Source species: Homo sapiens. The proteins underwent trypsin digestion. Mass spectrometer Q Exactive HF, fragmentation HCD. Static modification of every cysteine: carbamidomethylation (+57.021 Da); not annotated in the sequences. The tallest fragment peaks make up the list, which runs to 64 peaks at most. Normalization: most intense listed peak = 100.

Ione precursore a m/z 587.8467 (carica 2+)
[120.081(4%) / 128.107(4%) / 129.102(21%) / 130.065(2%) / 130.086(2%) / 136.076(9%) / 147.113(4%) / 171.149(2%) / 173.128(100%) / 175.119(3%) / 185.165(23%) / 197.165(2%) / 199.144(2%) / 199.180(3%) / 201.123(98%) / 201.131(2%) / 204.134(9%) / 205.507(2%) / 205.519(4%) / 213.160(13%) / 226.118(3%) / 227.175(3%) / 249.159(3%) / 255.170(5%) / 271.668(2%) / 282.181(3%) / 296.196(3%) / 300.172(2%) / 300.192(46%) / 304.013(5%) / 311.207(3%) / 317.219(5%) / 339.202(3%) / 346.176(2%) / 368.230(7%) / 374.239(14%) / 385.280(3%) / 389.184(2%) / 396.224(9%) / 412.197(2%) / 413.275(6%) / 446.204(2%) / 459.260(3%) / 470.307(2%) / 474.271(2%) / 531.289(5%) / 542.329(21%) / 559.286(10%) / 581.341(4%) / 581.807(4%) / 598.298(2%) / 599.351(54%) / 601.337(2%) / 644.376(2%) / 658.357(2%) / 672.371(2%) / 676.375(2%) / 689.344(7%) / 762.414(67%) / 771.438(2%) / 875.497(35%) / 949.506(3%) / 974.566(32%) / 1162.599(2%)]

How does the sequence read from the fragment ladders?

The precursor ion at m/z 587.8467 carries charge 2+, so its neutral mass is 1173.679 Da.

y ladder, starting at 19.018 for water plus a proton, read from the C-terminus:
y1 147.113: +128.095 = K
y2 204.134: +57.021 = G
y3 317.219: +113.085 = L/I
y4 374.239: +57.020 = G
y6 542.329: +168.090 = tentatively A + P, order unknown
y7 599.351: +57.022 = G
y8 762.414: +163.063 = Y
y9 875.497: +113.083 = L/I
y10 974.566: +99.069 = V
From: last y ion; to: whole peptide (MH+); difference: 200.12 = tentatively L/I + S, or T + V, order unknown

b series from the N-terminal end, starting value H+ (1.007):
b2 201.123: +200.116 = tentatively L/I + S, or T + V, order unknown
b3 300.192: +99.069 = V
b4 413.275: +113.083 = L/I

From these steps alone: (200.116 Da)VLYG(168.090 Da)GLGK. Each L may be isoleucine.

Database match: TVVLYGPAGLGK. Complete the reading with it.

200.116 Da is TV, whose residues add up to 200.116.
168.090 Da is PA, whose residues add up to 168.090.
The whole peptide comes to 1173.676 Da, against 1173.679 measured.

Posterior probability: 0.99
Explained peaks:
147.113,y1
204.134,y2
317.219,y3
374.239,y4
542.329,y6
271.668,y6++
599.351,y7
762.414,y8
875.497,y9
974.566,y10
201.123,b2
300.192,b3
413.275,b4
129.102,y1-H2O
130.086,y1-NH3
282.181,b3-H2O
173.128,a2
385.280,a4
171.149,int(VV-CO)
185.165,int(VL-CO)
199.144,int(VV)
213.160,int(VL)
226.118,int(GPA)
339.202,int(PAGL)
389.184,int(YGPA)
396.224,int(PAGLG)
136.076,immonium Y